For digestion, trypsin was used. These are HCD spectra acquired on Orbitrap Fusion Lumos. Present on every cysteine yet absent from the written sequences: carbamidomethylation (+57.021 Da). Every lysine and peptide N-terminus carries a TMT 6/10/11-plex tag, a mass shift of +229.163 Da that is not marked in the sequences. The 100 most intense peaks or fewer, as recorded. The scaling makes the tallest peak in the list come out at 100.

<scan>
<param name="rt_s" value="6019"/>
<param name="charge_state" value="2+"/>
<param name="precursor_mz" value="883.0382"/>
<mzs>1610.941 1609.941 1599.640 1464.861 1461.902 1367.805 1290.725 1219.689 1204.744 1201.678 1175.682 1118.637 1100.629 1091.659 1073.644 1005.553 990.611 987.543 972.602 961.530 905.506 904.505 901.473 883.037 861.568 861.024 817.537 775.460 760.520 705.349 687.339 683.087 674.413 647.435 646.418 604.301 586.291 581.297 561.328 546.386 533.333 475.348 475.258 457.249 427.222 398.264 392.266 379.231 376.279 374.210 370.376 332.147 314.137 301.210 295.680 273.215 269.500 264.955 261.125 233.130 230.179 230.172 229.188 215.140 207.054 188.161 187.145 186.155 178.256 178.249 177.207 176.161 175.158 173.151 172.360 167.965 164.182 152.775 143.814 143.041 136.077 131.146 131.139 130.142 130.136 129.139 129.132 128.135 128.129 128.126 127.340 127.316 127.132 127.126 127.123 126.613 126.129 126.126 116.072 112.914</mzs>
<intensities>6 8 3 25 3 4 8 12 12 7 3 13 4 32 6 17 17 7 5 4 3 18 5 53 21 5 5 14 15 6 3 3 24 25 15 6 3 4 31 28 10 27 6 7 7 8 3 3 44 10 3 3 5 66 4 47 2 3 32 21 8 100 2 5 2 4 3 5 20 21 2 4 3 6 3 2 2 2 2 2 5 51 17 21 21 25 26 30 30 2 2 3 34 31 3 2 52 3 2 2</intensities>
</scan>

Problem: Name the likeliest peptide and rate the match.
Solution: APYITETLTAVK [0.99]

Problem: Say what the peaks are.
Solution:
  230.172 whole tag
  301.210 b1
  883.037 p++
  126.129 tag reporter
  131.146 tag reporter
  273.215 a1
  376.279 y1
  127.132 tag reporter
  1091.659 y8
  261.125 int. PY
  127.126 tag reporter
  561.328 b3
  128.135 tag reporter
  128.129 tag reporter
  546.386 y3
  475.348 y2
  129.132 tag reporter
  1464.861 y11
  129.139 tag reporter
  647.435 y4
  674.413 b4
  130.136 tag reporter
  861.568 y6
  233.130 int. PY-CO
  130.142 tag reporter
  904.505 b6
  131.139 tag reporter
  1005.553 b7
  990.611 y7
  760.520 y5
  646.418 a4
  775.460 b5
  1118.637 b8
  1204.744 y9
  1219.689 b9
  533.333 a3
  374.210 int. PYI
  398.264 b2
  1290.725 b10
  987.543 b7-H2O
  1201.678 b9-H2O
  1073.644 y8-H2O
  705.349 int. PYITET
  475.258 int. PYIT
  604.301 int. PYITE
  215.140 int. IT
  972.602 y7-H2O
  136.077 immonium Y
  314.137 int. TET-H2O
  1100.629 b8-H2O
  1367.805 y10
  126.126 tag reporter
  905.506 b6 iso1
  332.147 int. TET
  187.145 int. IT-CO
  127.123 tag reporter
  128.126 tag reporter

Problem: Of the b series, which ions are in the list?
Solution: b1, b2, b3, b4, b5, b6, b7, b8, b9 and b10.